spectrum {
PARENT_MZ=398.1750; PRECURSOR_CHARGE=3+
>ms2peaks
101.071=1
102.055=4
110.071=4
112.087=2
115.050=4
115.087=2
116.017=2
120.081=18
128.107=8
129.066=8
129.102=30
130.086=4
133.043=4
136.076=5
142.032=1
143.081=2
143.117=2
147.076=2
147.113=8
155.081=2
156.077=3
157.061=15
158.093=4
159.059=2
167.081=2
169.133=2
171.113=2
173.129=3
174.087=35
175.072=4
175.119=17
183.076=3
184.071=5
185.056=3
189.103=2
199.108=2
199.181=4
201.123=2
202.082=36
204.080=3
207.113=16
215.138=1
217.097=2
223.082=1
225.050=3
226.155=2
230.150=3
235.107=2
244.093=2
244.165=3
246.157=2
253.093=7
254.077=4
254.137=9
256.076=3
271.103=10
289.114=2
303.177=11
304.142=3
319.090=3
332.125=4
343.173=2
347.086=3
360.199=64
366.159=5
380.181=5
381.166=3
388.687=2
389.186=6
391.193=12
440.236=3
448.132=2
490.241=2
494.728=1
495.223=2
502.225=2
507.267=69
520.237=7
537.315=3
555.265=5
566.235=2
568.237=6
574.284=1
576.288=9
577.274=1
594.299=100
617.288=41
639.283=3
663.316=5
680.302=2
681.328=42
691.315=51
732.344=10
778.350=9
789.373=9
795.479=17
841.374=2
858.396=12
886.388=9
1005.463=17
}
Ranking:
* [+26.0157]-C[+57.0215]C[+57.0215]TKPESER	40%
* none of these	60%
Identified fragments: 102.06 [Imm-E], 112.09 [Imm-R-17], 133.04 [Imm-C(cam)], 158.09 [y(1)-17], 159.06 [a(1)], 175.12 [y(1)], 319.09 [a(2)], 347.09 [b(2)], 391.19 [y(3)], 448.13 [b(3)], 494.73 [y(8)-18(2+)], 495.22 [y(8)-17(2+)], 502.23 [y(4)-18], 520.24 [y(4)], 617.29 [y(5)]

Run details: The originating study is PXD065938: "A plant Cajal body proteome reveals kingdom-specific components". The sample comes from Nicotiana benthamiana. Recorded for this sample: material: leaf nuclear fractions and isolated Cajal bodies; extract: fluorescence-activated sorted nuclei and particles, crosslink reversed; method: label-free, Orbitrap Exploris 480, top20 HCD; pooled peak list. The protein sample was treated with trypsin for digestion. Fragments with a clear isotope pattern were recalculated as singly charged ions.